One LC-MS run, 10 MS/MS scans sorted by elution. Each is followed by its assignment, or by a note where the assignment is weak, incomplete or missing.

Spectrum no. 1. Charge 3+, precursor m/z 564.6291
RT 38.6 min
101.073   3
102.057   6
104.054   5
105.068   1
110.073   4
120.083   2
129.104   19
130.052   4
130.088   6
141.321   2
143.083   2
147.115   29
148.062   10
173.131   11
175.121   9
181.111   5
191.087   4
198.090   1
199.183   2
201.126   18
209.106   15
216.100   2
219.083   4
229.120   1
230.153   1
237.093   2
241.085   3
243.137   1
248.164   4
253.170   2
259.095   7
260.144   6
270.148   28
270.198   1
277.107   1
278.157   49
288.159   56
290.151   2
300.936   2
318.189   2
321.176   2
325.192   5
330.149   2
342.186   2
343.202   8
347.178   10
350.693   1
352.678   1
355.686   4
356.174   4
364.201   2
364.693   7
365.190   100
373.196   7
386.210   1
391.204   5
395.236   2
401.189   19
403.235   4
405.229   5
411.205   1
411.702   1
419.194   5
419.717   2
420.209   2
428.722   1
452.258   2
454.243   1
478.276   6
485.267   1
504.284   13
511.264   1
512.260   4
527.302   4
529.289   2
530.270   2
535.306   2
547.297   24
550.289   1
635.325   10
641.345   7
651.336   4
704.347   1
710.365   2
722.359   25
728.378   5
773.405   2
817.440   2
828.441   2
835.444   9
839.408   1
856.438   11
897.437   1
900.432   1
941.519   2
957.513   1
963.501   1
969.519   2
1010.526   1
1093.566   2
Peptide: LREQNSQLSMTLDR isolated at M+1 (99%)
Mods: none | Formula: C68H119N23O25S | Bond coverage: 11 of 13 | Species: Leuconostoc gasicomitatum | Precursor neutral mass: 1690.865 Da (M+1 peak)
Fragment ions: {"101.073": "imm. Q", "102.057": "imm. E", "104.054": "imm. M", "175.121": "y1", "253.170": "b2-NH3", "270.198": "b2", "290.151": "y2", "321.176": "b5++", "352.678": "y6-H2O++", "355.686": "b6-H2O++", "364.693": "b6++", "386.210": "y3-NH3", "403.235": "y3", "419.717": "b7-H2O++", "420.209": "b7-NH3++", "428.722": "b7++", "485.267": "b8++", "504.284": "y4", "527.302": "b4", "635.325": "y5", "641.345": "b5", "704.347": "y6-H2O", "710.365": "b6-H2O", "722.359": "y6", "728.378": "b6", "817.440": "y7-H2O", "828.441": "a7", "835.444": "y7", "839.408": "b7-NH3", "856.438": "b7", "963.501": "y8", "969.519": "b8"}

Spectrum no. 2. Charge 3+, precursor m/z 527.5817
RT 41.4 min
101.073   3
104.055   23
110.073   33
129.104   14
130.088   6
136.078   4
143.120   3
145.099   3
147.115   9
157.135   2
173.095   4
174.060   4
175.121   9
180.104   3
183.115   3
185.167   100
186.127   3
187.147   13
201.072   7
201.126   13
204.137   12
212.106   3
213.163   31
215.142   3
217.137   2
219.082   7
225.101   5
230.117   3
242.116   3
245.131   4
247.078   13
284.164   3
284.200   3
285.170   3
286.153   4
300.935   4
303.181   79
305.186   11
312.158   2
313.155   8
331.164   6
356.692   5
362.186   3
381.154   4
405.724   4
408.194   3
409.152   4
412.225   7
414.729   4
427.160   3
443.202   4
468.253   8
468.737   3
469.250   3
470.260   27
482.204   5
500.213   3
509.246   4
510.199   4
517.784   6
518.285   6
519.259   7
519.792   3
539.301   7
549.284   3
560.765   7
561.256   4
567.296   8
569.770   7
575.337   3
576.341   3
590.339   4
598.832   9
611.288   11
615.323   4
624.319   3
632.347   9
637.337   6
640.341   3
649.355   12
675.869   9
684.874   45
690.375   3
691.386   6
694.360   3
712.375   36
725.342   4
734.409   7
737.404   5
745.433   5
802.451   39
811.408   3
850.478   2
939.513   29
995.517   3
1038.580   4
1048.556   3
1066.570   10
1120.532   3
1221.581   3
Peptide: MDITSD[Dehydrated]SHPFYTGK (40%) / MDITS[Dehydrated]DSHPFYTGK (25%) / MDIT[Dehydrated]SDSHPFYTGK (20%)
Localization is not certain.
Precursor neutral mass: 1579.723 Da
Fragment ions for the first candidate: {"104.055": "imm. M", "110.073": "imm. H", "129.104": "y1-H2O", "130.088": "y1-NH3", "136.078": "imm. Y", "147.115": "y1", "186.127": "y2-H2O", "204.137": "y2", "219.082": "a2", "247.078": "b2", "305.186": "y3", "356.692": "y6++", "408.194": "int PFY", "409.152": "int SD[Dehydrated]SH", "443.202": "b4-H2O", "468.253": "y4", "468.737": "y8++", "509.246": "int PFYT", "560.765": "y10++", "611.288": "y11++", "615.323": "y5", "694.360": "y6-H2O", "712.375": "y6", "725.342": "y13++"}

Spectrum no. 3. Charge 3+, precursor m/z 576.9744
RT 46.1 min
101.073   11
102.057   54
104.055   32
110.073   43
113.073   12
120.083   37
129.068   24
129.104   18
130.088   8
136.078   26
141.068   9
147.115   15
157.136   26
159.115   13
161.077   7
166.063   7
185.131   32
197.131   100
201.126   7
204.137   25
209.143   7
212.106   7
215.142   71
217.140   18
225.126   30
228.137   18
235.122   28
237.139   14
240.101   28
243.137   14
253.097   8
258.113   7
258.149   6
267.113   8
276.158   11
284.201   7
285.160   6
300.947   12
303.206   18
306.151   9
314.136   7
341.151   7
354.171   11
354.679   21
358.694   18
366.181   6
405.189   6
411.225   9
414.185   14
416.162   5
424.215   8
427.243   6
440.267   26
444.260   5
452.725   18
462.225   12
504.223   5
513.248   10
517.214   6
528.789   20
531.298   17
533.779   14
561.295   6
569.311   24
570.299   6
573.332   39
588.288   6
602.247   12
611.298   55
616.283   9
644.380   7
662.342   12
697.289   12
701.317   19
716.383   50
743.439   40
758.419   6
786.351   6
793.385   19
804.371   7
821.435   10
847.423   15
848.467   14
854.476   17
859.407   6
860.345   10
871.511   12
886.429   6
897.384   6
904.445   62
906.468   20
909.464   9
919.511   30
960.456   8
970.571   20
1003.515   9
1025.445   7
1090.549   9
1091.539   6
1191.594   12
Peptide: GRPADNPLIMTVADEK isolated at M+2 (90%)
Mods: none | Formula: C73H123N21O25S | Bond coverage: 9 of 15 | Species: Leuconostoc gasicomitatum | Precursor neutral mass: 1727.901 Da (M+2 peak)
Fragment ions: {"102.057": "imm. E", "104.055": "imm. M", "129.104": "y1-H2O", "130.088": "y1-NH3", "147.115": "y1", "258.149": "y2-H2O", "276.158": "y2", "306.151": "b6++", "354.679": "b7++", "411.225": "b8++", "462.225": "y4", "561.295": "y5", "570.299": "precursor-H2O+++", "611.298": "b6", "662.342": "y6", "793.385": "y7", "821.435": "b8", "906.468": "y8"}

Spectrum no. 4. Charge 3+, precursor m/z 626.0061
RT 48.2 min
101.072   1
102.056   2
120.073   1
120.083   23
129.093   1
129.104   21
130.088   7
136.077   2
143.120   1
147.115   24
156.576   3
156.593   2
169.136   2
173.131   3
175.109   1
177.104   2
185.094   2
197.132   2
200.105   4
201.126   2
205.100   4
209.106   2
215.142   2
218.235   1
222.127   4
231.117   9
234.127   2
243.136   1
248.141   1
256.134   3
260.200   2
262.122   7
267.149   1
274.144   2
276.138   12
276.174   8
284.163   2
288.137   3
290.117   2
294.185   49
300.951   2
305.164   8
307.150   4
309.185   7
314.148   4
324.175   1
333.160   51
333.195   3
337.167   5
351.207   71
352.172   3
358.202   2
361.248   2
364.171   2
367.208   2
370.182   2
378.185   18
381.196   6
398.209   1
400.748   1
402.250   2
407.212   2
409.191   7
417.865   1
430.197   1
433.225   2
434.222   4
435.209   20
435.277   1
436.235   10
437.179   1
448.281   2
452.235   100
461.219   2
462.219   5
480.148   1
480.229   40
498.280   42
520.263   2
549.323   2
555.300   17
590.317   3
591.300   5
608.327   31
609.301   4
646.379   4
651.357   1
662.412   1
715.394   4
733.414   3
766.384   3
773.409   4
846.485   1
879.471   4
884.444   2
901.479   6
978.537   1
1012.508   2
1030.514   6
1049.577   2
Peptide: AHQVPLSLEQN[Ammonia-loss]DLSTLK (30%) / AHQVPLSLEQ[Ammonia-loss]NDLSTLK (5%)
Localization is not certain.
Precursor neutral mass: 1874.996 Da
Fragment ions for the first candidate: {"101.072": "imm. Q", "102.056": "imm. E", "129.104": "y1-H2O", "130.088": "y1-NH3", "147.115": "y1", "209.106": "b2", "260.200": "y2", "267.149": "b5++", "337.167": "b3", "358.202": "b7-H2O++", "361.248": "y3", "367.208": "b7++", "436.235": "b4", "448.281": "y4", "646.379": "b6", "715.394": "b7-H2O", "733.414": "b7", "773.409": "y7", "846.485": "b8", "884.444": "y8-NH3", "901.479": "y8", "1012.508": "y9-H2O", "1030.514": "y9"}

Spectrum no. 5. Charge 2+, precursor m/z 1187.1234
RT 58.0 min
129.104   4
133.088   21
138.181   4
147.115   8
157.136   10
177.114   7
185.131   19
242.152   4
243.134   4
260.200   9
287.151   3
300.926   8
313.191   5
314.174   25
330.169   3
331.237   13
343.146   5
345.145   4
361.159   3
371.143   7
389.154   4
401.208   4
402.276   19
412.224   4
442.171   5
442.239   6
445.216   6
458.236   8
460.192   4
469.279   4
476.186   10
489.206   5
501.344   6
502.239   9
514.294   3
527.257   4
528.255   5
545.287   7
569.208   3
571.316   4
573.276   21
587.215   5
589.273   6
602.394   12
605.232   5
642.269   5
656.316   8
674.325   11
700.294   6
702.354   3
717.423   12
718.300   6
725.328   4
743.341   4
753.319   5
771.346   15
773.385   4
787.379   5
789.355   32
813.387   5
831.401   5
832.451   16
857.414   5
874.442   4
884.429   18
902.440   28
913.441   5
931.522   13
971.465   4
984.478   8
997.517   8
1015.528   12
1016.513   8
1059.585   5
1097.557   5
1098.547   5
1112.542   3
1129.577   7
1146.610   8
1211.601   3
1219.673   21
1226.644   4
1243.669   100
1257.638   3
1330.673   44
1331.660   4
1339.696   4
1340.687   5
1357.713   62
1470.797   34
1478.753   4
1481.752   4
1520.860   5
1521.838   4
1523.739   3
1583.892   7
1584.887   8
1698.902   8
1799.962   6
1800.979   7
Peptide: ALEMGATDIINPSQVDDTVAAIK isolated at M+1 (99%)
Mods: none | Formula: C101H170N26O37S | Bond coverage: 21 of 22 | Species: Leuconostoc gasicomitatum | Precursor neutral mass: 2372.232 Da (M+1 peak)
Fragment ions: {"129.104": "y1-H2O", "147.115": "y1", "157.136": "a2", "185.131": "b2", "242.152": "int VAA", "260.200": "y2", "314.174": "b3", "330.169": "int TDI", "331.237": "y3", "345.145": "int GATD", "361.159": "int MGAT", "389.154": "int EMGA", "401.208": "int ATDI", "402.276": "y4", "412.224": "int INPS", "445.216": "b4", "501.344": "y5", "502.239": "b5", "573.276": "b6", "602.394": "y6", "656.316": "b7-H2O", "674.325": "b7", "717.423": "y7", "771.346": "b8-H2O", "789.355": "b8", "832.451": "y8", "874.442": "a9", "884.429": "b9-H2O", "902.440": "b9", "931.522": "y9", "997.517": "b10-H2O", "1015.528": "b10", "1059.585": "y10", "1112.542": "b11-NH3", "1129.577": "b11", "1146.610": "y11", "1226.644": "y12-NH3", "1243.669": "y12", "1339.696": "y13-H2O", "1340.687": "y13-NH3", "1357.713": "y13", "1470.797": "y14", "1583.892": "y15", "1584.887": "y15 isotope", "1698.902": "y16", "1799.962": "y17", "1800.979": "y17 isotope"}

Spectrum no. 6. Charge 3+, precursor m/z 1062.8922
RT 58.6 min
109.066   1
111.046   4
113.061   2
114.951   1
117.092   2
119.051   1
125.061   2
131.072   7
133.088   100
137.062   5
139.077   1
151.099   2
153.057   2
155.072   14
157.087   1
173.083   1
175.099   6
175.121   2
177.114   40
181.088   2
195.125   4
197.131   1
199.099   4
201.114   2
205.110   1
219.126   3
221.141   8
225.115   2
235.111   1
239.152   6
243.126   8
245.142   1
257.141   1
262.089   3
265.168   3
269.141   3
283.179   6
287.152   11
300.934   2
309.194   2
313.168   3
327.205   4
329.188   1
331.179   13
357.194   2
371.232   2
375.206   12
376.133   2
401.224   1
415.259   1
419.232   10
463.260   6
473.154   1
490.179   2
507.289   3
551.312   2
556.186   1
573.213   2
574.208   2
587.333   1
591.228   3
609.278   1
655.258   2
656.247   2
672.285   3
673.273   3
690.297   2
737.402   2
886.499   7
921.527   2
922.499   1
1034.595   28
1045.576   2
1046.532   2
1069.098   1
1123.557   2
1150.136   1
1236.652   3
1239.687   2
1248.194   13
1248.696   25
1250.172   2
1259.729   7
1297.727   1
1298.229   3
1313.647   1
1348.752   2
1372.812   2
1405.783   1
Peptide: M[Oxidation]NNNTVPVYNLNDGHILPQIALGTYQIR isolated at M+2 (80%) / M[Oxidation]NNNTVPVYN[Deamidated]LNDGHILPQIALGTYQIR isolated at M+1 (5%) / M[Oxidation]NNNTVPVYNLN[Deamidated]DGHILPQIALGTYQIR isolated at M+1 (5%)
A deamidated peptide is hard to tell from a heavier isotope of the unmodified one.
Species: Leuconostoc gasicomitatum | Precursor neutral mass: 3185.655 Da (M+2 peak)
Fragment ions for the first candidate: {"175.121": "y1", "262.089": "b2", "376.133": "b3", "473.154": "b4-NH3", "490.179": "b4", "573.213": "b5-H2O", "574.208": "b5-NH3", "591.228": "b5", "672.285": "b6-H2O", "673.273": "b6-NH3", "690.297": "b6", "737.402": "y6", "921.527": "y8", "1123.557": "b20-H2O++", "1150.136": "y20++", "1239.687": "y22-NH3++", "1248.194": "y22++", "1248.696": "y22++ isotope", "1259.729": "y11", "1297.727": "y23++", "1298.229": "y23++ isotope", "1372.812": "y12"}

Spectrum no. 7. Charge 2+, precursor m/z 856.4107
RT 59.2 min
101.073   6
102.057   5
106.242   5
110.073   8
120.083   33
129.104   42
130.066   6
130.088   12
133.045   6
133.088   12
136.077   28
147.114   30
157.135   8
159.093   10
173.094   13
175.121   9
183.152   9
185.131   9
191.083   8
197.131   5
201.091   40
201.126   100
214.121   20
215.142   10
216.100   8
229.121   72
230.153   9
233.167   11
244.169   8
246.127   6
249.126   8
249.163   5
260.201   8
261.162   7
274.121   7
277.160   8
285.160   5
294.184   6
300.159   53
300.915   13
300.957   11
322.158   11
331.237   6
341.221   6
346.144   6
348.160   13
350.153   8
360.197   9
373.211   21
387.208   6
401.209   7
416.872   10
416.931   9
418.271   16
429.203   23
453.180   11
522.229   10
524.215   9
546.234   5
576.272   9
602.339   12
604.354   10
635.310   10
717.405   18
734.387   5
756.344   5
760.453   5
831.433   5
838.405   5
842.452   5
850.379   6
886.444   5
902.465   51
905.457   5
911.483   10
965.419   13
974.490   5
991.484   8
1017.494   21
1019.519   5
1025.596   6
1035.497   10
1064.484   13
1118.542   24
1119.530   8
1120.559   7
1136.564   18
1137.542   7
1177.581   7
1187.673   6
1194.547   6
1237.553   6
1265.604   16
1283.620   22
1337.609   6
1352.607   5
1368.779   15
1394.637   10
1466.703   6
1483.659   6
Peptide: DIAEFTDWNW[Oxidation]SALK (40%) / DIAEFTDW[Oxidation]NWSALK (25%)
Localization is not certain.
Precursor neutral mass: 1710.807 Da
Fragment ions for the first candidate: {"102.057": "imm. E", "120.083": "imm. F", "129.104": "y1-H2O", "130.088": "y1-NH3", "147.114": "y1", "157.135": "int IA-CO", "159.093": "imm. W", "173.094": "int AE-CO", "185.131": "int IA", "201.091": "int AE", "201.126": "a2", "229.121": "b2", "249.126": "int FT", "260.201": "y2", "300.159": "b3", "331.237": "y3", "348.160": "int AEF", "401.209": "a4", "418.271": "y4", "429.203": "b4", "576.272": "b5", "602.339": "y5-H2O", "734.387": "y6", "902.465": "y7-H2O", "1017.494": "y8-H2O", "1035.497": "y8", "1118.542": "y9-H2O", "1119.530": "y9-NH3", "1136.564": "y9", "1265.604": "y10-H2O", "1283.620": "y10", "1394.637": "y11-H2O"}

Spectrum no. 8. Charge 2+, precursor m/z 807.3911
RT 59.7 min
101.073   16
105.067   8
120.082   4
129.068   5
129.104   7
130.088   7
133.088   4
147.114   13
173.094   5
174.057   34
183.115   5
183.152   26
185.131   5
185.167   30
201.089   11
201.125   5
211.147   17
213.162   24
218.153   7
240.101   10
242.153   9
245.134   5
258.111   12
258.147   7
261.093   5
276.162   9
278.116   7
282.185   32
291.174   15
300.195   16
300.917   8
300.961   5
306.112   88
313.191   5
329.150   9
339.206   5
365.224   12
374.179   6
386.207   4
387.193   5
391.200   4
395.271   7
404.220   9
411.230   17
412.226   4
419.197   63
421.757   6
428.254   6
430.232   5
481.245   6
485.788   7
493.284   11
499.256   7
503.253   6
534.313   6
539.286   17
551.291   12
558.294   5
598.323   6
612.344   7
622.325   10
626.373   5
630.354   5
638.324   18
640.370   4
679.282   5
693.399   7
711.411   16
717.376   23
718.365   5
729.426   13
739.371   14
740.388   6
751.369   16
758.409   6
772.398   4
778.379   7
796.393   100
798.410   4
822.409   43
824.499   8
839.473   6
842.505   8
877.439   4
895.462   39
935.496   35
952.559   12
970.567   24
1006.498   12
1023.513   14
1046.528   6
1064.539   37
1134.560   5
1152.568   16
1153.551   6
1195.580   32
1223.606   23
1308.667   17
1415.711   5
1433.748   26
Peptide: SW[Dioxidation]LMELAEEQFAK (90%)
Mods: dioxidation on W2 | Formula: C72H108N16O24S | Bond coverage: 11 of 12 | Species: Leuconostoc gelidum | Precursor neutral mass: 1612.768 Da
Fragment ions: {"101.073": "imm. Q", "120.082": "imm. F", "129.104": "y1-H2O", "130.088": "y1-NH3", "147.114": "y1", "201.125": "y2-NH3", "218.153": "y2", "278.116": "a2", "306.112": "b2", "365.224": "y3", "374.179": "int LME", "391.200": "a3", "419.197": "b3", "493.284": "y4", "622.325": "y5", "679.282": "b5", "751.369": "y6", "822.409": "y7", "935.496": "y8", "1046.528": "y9-H2O", "1064.539": "y9", "1195.580": "y10", "1308.667": "y11"}

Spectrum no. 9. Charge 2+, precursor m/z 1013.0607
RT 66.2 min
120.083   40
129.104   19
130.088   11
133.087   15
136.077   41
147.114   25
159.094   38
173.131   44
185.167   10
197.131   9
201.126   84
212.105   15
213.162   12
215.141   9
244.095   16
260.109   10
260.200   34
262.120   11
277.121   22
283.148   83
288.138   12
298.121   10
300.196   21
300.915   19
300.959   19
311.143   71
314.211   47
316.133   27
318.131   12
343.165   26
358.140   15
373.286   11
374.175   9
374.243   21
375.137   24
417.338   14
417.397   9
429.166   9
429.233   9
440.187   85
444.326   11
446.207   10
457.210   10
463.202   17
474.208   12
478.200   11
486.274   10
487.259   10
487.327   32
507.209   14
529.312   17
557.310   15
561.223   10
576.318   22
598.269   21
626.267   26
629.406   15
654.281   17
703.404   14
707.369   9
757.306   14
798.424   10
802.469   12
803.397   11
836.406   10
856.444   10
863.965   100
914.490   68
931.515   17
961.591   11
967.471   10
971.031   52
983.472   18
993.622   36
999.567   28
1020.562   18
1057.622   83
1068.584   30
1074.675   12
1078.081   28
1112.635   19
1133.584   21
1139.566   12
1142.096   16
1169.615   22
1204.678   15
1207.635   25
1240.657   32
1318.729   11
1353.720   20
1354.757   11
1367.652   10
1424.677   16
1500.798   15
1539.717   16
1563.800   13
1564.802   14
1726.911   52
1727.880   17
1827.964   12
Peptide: SIIFGGMNFPM[Oxidation]ALNAAILK isolated at M+1 (98%)
Mods: oxidation on M11 | Formula: C93H150N22O24S2 | Bond coverage: 11 of 18 | Precursor neutral mass: 2024.107 Da (M+1 peak)
Fragment ions: {"120.083": "imm. F", "129.104": "y1-H2O", "130.088": "y1-NH3", "147.114": "y1", "173.131": "a2", "201.126": "b2", "260.200": "y2", "262.120": "int FGG", "314.211": "b3", "316.133": "int PM[Oxidation]A", "373.286": "y3", "444.326": "y4", "529.312": "y10++", "557.310": "b6-H2O", "629.406": "y6", "967.471": "b9", "993.622": "y10-CH4SO", "1057.622": "y10", "1204.678": "y11", "1318.729": "y12", "1563.800": "y15", "1564.802": "y15 isotope"}

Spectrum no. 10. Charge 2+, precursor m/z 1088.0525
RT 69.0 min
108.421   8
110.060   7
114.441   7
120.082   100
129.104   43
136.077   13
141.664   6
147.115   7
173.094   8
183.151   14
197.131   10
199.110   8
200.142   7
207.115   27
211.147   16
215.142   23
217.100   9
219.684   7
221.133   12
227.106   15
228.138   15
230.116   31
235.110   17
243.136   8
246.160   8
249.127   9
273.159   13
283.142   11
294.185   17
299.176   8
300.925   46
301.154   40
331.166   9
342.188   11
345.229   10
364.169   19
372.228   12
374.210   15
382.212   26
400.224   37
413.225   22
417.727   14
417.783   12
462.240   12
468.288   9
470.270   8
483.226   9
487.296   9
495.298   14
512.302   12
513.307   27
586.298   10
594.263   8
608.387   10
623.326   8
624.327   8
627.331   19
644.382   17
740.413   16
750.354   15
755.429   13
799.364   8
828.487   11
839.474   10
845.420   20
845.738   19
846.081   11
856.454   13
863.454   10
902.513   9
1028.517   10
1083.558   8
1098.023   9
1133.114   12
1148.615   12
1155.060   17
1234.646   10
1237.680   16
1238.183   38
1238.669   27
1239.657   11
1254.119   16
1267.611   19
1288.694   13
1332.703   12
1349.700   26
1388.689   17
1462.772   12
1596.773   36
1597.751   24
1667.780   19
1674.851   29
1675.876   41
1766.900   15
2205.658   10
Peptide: TQTM[Oxidation]SFIDFQMAILADVAR isolated at M+1 (60%)
Precursor neutral mass: 2174.090 Da (M+1 peak)
Fragment ions: {"120.082": "imm. F", "230.116": "b2", "246.160": "y2", "331.166": "b3", "345.229": "y3", "644.382": "y6", "828.487": "y8", "1028.517": "y18-NH3++", "1332.703": "y12-NH3", "1349.700": "y12", "1462.772": "y13"}

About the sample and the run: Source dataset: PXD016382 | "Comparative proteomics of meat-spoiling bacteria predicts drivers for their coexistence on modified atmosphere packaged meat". Experimental condition: material: bacterial cells; medium: meat simulation medium; time: exponential growth phase. Protease used: trypsin. Fragment spectra were generated by HCD and measured on Q Exactive HF-X.